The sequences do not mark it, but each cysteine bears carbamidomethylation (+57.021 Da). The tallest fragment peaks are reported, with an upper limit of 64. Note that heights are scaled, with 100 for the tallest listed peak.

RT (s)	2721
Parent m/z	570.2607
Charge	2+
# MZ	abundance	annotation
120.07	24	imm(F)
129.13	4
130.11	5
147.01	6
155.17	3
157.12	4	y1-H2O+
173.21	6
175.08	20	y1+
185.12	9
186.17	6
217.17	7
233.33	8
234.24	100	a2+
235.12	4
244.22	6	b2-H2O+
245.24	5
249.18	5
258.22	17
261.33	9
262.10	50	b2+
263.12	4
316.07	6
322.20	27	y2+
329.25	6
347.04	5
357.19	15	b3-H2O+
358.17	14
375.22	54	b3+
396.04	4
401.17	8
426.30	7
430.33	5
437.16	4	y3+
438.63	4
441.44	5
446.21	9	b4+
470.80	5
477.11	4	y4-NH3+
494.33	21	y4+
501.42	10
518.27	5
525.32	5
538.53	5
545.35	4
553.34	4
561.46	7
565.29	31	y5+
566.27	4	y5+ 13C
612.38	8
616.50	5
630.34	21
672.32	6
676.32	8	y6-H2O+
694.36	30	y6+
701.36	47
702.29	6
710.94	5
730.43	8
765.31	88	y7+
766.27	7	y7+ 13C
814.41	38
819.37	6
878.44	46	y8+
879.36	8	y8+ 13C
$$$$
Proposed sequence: NFLAEAGDM(ox)R
Estimated probability: 99%
Alternative assignments: none close
Mods: oxidation on M9; Monoisotopic mass: 1138.5077 Da; Matched intensity: 61%; Cleavages seen: 8 of 9

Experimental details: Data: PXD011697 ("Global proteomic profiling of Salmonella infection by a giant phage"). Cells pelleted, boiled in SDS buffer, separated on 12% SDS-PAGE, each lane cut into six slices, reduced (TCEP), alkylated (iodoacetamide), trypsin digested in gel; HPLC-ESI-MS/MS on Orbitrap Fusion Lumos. Sample details: organism: Salmonella enterica serovar Typhimurium; material: cells; medium: M9CA medium with glucose. Proteins were subjected to digestion with trypsin. Measurements were performed with Orbitrap Fusion Lumos as the instrument. MS2 resolution: low (0.5 m/z tolerance).